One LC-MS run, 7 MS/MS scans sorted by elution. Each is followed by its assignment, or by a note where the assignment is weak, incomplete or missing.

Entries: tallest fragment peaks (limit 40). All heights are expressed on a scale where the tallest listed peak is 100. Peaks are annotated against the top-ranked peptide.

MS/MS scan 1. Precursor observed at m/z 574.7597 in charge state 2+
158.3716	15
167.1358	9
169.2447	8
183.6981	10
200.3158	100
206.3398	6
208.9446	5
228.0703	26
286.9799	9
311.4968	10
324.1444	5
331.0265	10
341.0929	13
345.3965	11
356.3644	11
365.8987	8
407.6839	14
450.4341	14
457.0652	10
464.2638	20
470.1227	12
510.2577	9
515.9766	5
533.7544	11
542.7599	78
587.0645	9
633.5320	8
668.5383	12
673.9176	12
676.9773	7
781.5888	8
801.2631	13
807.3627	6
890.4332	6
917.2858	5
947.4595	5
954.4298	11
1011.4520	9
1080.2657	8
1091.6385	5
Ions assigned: 807.36: y6; 954.43: y7 +F; 1011.45: y8 +G; 890.43: y7-CH4SO; 947.46: y8-CH4SO; 324.14: b3-H2O; 542.76: precursor-CH4SO++
Top candidate: HGFEENLM(ox)R
Confidence: 0.90
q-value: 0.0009

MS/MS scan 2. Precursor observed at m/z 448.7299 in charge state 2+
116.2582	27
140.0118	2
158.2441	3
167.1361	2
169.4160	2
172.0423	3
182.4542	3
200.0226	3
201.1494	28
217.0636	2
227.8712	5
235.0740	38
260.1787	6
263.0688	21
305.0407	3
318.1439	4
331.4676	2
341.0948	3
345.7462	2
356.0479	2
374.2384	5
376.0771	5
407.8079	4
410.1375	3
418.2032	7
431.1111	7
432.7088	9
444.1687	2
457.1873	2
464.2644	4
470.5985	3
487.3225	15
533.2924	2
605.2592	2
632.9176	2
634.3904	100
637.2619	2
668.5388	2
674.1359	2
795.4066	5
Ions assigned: 374.24: y3 +NLK; 487.32: y4 +L; 634.39: y5 +F; 795.41: y6 +C[+58.0055]; 263.07: b2 +TC[+58.0055]; 410.14: b3 +F; 637.26: b5 +LN; 235.07: a2
Top candidate: TC[+58.0055]FLNLK
Confidence: 0.90

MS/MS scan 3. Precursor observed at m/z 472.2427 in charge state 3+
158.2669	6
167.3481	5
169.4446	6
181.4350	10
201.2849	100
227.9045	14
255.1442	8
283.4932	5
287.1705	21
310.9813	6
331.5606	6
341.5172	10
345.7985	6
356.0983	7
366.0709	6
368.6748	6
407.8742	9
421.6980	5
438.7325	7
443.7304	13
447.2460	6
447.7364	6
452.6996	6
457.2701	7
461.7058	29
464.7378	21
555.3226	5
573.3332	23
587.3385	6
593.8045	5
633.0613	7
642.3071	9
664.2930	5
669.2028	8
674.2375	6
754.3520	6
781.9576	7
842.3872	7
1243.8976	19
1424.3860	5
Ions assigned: 573.33: y5; 287.17: y5++; 593.80: y11++; 642.31: b6; 842.39: b8 +AE; 555.32: y5-H2O
Top candidate: DLENGLAEPSITR
Confidence: 0.90
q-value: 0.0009

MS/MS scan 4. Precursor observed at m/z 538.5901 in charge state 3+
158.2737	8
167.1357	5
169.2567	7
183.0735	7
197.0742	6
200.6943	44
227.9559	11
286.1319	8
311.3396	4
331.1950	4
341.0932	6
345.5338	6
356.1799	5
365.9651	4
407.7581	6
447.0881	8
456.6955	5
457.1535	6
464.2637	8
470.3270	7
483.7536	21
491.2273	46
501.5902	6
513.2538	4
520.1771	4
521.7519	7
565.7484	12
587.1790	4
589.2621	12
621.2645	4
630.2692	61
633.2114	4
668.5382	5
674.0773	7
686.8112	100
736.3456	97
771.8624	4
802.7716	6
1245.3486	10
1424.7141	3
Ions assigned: 331.20: y3 +SPK; 589.26: y5 +PC[+58.0055]; 456.70: y8++ +HAD; 565.75: y10++ +AF; 630.27: y11++ +E; 686.81: y12++ +L; 736.35: y13++ +V; 771.86: y14++ +A; 513.25: b10++; 286.13: y5-H2O++; 621.26: y11-H2O++
Top candidate: AAVLEAFHADPC[+58.0055]SPK
Confidence: 0.90

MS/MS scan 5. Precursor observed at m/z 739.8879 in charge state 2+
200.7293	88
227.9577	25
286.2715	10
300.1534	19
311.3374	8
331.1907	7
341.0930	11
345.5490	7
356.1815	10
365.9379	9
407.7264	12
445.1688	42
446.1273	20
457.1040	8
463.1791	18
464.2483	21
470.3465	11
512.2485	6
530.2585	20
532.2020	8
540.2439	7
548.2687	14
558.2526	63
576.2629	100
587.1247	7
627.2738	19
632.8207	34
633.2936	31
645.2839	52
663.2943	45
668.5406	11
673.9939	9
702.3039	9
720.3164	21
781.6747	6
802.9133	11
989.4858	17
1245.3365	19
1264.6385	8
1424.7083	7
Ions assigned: 1264.64: y11; 632.82: y11++; 548.27: b5; 530.26: b5-H2O
Top candidate: TIFGEKDELVAEK
Confidence: 0.60

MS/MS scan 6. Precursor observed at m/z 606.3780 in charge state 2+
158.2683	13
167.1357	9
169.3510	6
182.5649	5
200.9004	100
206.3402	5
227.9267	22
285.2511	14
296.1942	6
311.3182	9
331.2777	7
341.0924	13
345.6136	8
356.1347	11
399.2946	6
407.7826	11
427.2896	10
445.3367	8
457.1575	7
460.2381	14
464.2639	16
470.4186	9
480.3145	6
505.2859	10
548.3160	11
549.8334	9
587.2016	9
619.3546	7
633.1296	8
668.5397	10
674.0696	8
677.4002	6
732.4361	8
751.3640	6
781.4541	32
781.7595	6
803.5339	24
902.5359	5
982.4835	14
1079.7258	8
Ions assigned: 548.32: y4; 619.35: y5 +A; 732.44: y6 +L; 902.54: y8 +VA; 549.83: y10++ +PV; 480.31: b5
Top candidate: IPVVALAPLYR
Confidence: 0.90
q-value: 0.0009

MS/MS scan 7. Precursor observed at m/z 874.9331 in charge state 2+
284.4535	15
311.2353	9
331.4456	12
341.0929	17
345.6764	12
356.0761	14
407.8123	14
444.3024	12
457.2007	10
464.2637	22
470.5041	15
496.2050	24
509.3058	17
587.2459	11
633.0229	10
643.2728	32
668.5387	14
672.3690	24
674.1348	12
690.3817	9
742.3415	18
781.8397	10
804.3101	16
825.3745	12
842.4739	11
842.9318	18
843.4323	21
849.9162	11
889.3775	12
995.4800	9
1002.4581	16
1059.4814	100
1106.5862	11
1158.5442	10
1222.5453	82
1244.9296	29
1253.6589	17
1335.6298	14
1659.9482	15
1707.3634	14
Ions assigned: 496.21: y4; 643.27: y5 +F; 742.34: y6 +V; 889.38: y7 +M[+15.9949]; 1002.46: y8 +L; 1059.48: y9 +G; 1222.55: y10 +Y; 1335.63: y11 +L; 690.38: b7; 1106.59: b11; 1253.66: b12 +F; 825.37: y7-CH4SO; 995.48: y9-CH4SO; 1158.54: y10-CH4SO; 509.31: b6-H2O; 672.37: b7-H2O; 842.47: b9-H2O; 842.93: precursor-CH4SO++; 843.43: precursor-CH4SO++ isotope
Top candidate: IGVGSLYGLM[+15.9949]VFC[+58.0055]TSK
Confidence: 0.90

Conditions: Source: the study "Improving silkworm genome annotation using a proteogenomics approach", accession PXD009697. Sample from Bombyx mori. Proteogenomic reannotation of the silkworm genome using about 9.8 million mass spectra pooled from earlier proteomics analyses of many silkworm tissues (silk glands, gonads, head, brain, endocrine glands, hemolymph, fat body, embryo) of domestic silkworm and posterior silk gland of wild silkworm. Spectra were searched to find new genes, splice variants and corrected gene models. The protein sample was treated with trypsin for digestion. The peptides were measured on LTQ Orbitrap.